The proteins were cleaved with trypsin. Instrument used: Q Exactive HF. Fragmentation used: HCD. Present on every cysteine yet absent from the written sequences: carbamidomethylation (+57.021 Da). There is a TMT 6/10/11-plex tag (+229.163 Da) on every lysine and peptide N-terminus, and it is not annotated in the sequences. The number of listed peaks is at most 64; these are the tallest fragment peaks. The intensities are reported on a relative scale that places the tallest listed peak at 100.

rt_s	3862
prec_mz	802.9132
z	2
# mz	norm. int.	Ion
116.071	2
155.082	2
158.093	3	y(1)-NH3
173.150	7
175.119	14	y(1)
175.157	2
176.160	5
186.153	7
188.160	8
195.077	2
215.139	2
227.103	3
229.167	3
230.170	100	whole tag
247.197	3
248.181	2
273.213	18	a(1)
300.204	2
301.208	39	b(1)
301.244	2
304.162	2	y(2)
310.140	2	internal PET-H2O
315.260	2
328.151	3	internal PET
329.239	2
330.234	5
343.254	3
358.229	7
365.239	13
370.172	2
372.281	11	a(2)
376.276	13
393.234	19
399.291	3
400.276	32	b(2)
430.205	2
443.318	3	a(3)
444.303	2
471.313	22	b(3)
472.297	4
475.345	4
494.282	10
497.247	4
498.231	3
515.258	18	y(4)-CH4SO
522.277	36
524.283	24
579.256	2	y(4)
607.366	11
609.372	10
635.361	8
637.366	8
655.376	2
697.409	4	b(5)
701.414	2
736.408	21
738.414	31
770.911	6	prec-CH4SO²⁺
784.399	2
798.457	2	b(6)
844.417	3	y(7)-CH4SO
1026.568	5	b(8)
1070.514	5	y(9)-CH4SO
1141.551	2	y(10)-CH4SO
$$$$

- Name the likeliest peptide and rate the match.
  AVAPETLDQM(+15.99)ER - near certain, 99%

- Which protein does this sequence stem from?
  Acetyl-CoA carboxylase (EHUX00137_LOCUS14817, A0A7S3S6L0), residues 293 to 304; number of other genes with the same peptide: 2.

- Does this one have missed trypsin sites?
  No.

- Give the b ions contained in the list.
  b1, b2, b3, b5, b6 and b8.